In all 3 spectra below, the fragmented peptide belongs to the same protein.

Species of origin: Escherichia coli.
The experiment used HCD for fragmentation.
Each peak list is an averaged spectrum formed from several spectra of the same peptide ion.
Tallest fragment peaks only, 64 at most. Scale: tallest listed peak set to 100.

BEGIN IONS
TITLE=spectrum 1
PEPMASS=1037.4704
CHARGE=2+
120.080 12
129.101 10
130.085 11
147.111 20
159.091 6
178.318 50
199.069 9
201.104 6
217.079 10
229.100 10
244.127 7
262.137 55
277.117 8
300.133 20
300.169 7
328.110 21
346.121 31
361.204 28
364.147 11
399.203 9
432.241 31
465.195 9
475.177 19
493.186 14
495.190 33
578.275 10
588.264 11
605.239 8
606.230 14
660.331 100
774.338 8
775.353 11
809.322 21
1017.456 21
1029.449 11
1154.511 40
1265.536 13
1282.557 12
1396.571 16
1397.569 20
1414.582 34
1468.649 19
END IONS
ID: ESEFLWQHNQDPMAVDK
Certainty: secure
Fragment annotation: 120.08 -> F immonium | 129.10 -> y1-H2O | 130.09 -> y1-NH3 | 147.11 -> y1 | 159.09 -> W immonium | 199.07 -> b2-H2O | 201.10 -> PM-CO internal | 217.08 -> b2 | 229.10 -> PM internal | 244.13 -> y2-H2O | 262.14 -> y2 | 277.12 -> EF internal | 300.13 -> PMA internal | 300.17 -> LW internal | 328.11 -> b3-H2O | 346.12 -> b3 | 361.20 -> y3 | 364.15 -> SEF internal | 399.20 -> PMAV internal | 432.24 -> y4 | 465.20 -> a4 | 475.18 -> b4-H2O | 493.19 -> b4 | 495.19 -> HNQD internal | 588.26 -> b5-H2O | 660.33 -> y6 | 774.34 -> b6-H2O | 775.35 -> y7 | 1017.46 -> y9 | 1154.51 -> y10 | 1265.54 -> y11-NH3 | 1282.56 -> y11 | 1396.57 -> b11-H2O | 1397.57 -> b11-NH3 | 1414.58 -> b11 | 1468.65 -> y12

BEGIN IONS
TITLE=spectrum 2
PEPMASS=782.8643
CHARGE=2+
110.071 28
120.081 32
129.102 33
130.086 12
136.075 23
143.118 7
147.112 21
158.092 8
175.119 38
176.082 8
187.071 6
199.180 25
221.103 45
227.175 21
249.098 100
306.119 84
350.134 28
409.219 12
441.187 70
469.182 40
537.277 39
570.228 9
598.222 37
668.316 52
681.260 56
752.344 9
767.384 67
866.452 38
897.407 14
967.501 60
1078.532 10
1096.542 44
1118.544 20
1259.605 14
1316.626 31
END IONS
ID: E(pyro)HGYETVVMGASFR
Certainty: secure
Fragment annotation: 110.07 -> H immonium | 120.08 -> F immonium | 136.08 -> Y immonium | 158.09 -> y1-NH3 | 175.12 -> y1 | 221.10 -> a2 | 249.10 -> b2 | 306.12 -> b3 | 350.13 -> GYE internal | 409.22 -> y3 | 441.19 -> a4 | 469.18 -> b4 | 537.28 -> y5 | 570.23 -> a5 | 598.22 -> b5 | 668.32 -> y6 | 681.26 -> b6-H2O | 767.38 -> y7 | 866.45 -> y8 | 897.41 -> b8 | 967.50 -> y9 | 1078.53 -> y10-H2O | 1096.54 -> y10 | 1259.61 -> y11 | 1316.63 -> y12

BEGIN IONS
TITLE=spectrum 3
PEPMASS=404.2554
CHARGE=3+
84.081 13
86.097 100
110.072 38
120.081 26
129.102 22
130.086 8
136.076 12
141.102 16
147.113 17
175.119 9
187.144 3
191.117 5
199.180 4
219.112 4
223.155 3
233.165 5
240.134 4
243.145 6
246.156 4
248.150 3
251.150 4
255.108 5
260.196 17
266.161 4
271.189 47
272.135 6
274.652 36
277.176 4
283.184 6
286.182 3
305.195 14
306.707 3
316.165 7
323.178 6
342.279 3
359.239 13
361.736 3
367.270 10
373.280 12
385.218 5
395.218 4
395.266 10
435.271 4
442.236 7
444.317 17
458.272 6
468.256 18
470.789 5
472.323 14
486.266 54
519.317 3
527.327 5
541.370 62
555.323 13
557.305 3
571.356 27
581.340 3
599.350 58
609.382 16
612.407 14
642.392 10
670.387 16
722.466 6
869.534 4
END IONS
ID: DRLTIAPALLK
Certainty: secure
Fragment annotation: 84.08 -> K-NH3 immonium | 86.10 -> L/I immonium | 129.10 -> y1-H2O | 130.09 -> y1-NH3 | 147.11 -> y1 | 187.14 -> y3(2+) | 240.13 -> APA internal | 255.11 -> b2-NH3 | 260.20 -> y2 | 271.19 -> y5(2+) | 272.14 -> b2 | 306.71 -> y6(2+) | 373.28 -> y3 | 385.22 -> b3 | 395.27 -> PALL internal | 444.32 -> y4 | 458.27 -> a4 | 468.26 -> b4-H2O | 486.27 -> b4 | 541.37 -> y5 | 571.36 -> a5 | 581.34 -> b5-H2O | 599.35 -> b5 | 612.41 -> y6 | 642.39 -> a6 | 670.39 -> b6

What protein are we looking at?
Transaldolase B (talB, P0A870).

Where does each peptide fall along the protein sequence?
EHGYETVVMGASFR (215-228), DRLTIAPALLK (240-250), ESEFLWQHNQDPMAVDK (278-294).

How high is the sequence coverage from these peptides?
Covered: 42 of 317 residues = 13%.